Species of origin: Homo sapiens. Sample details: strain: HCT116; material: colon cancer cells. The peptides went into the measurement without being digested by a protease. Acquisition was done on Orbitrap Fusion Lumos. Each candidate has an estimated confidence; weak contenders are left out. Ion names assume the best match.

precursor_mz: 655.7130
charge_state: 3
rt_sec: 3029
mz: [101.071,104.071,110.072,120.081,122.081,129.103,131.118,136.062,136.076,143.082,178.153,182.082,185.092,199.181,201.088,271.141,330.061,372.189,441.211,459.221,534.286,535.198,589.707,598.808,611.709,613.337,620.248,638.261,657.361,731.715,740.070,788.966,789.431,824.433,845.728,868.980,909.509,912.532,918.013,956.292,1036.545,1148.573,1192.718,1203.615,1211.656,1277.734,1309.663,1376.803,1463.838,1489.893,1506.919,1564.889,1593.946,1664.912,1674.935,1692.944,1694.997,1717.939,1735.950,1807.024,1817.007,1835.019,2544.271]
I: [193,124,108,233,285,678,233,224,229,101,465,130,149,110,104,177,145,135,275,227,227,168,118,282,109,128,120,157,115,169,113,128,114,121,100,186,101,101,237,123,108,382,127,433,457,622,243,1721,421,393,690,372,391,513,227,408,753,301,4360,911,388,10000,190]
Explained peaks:
mz,ion
131.118,y(1) +I-[Amidated]
1506.919,y(16)
1593.946,y(17) +S
1694.997,y(18) +T
143.082,b(2) +AA
271.141,b(3) +Q
372.189,b(4) +T
459.221,b(5) +S
1664.912,b(18)
1735.950,b(19) +A
1835.019,b(20) +V
918.013,b(20)^2+
1489.893,y(16)-17
788.966,y(17)-17^2+
441.211,b(5)-18
1717.939,b(19)-18
1817.007,b(20)-18
1807.024,a(20)
185.092,int SP
101.071,imm. Q
Best hit: AAQTSPSPKAGAATGRIVAVI-[Amidated] (90%)
PTMs: amidation on the C-terminus
Intensity explained: 65%
From protein: ATP synthase F(1) complex subunit beta, mitochondrial (ATP5F1B, P06576)
Observed mass: 1964.117 Da
Order taken from the database: P6-V18